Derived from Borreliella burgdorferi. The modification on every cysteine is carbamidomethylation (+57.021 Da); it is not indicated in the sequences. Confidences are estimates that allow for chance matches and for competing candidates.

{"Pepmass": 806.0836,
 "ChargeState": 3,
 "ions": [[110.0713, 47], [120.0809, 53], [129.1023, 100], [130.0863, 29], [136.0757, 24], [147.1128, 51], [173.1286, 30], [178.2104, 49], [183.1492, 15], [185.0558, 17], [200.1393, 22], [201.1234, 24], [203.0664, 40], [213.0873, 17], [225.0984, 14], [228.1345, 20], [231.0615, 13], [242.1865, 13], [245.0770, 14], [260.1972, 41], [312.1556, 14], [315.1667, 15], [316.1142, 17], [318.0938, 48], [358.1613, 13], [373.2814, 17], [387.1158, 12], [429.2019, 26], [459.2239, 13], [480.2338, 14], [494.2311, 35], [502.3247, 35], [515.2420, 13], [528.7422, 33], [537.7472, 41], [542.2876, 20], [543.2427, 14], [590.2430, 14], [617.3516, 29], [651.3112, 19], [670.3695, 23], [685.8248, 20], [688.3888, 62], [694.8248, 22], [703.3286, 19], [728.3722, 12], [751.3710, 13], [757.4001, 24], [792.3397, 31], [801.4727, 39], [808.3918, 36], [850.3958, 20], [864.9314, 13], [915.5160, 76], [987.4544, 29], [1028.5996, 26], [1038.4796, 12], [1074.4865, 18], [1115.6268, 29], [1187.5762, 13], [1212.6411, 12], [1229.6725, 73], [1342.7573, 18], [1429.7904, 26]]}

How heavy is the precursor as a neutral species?
The neutral mass is 2415.229 Da, from (m/z − 1.00728) × 3.

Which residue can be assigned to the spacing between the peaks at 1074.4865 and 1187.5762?
The match is leucine or isoleucine (L/I): gap 113.0897, residue mass 113.0841.

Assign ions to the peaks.
y(1) +K 147.1128; y(2) +L 260.1972; y(3) +L 373.2814; y(4) +E 502.3247; y(5) +D 617.3516; y(6) +A 688.3888; y(7) +I 801.4727; y(8) +N 915.5160; y(9) +L 1028.5996; y(10) +S 1115.6268; y(11) +N 1229.6725; y(12) +I 1342.7573; y(13) +S 1429.7904; b(2) +SN(+0.98) 203.0664; b(3) +D 318.0938; b(6) +SGK 590.2430; b(7) +L 703.3286; b(8) +F 850.3958; b(9) +H 987.4544; b(9)++ 494.2311; b(10) +S 1074.4865; b(10)++ 537.7472; b(11) +I 1187.5762; b(12)++ +N 651.3112; b(13)++ +S 694.8248; b(14)++ +L 751.3710; b(15)++ +N 808.3918; b(16)++ +I 864.9314; y(1)-H2O 129.1023; y(1)-NH3 130.0863; y(2)-H2O 242.1865; y(11)-NH3 1212.6411; b(2)-H2O 185.0558; b(4)-H2O 387.1158; b(10)-H2O++ 528.7422; b(13)-H2O++ 685.8248; internal SI-CO 173.1286; internal IN-CO 200.1393; internal SI 201.1234; internal HS 225.0984; internal IN 228.1345; internal N(+0.98)D 231.0615; internal DE 245.0770; internal SIN 315.1667; internal ADE 316.1142; internal DEL 358.1613; internal IADE 429.2019; imm H 110.0713; imm F 120.0809

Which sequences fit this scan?
SN(+0.98)DSGKLFHSINSLNIADELLK (prob. 0.99)

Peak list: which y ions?
y1, y2, y3, y4, y5, y6, y7, y8, y9, y10, y11, y12 and y13.

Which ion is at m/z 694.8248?
m/z 694.8248 is identified as b(13)++, representing the first 13 residues (SNDSGKLFHSINS), charge 2+.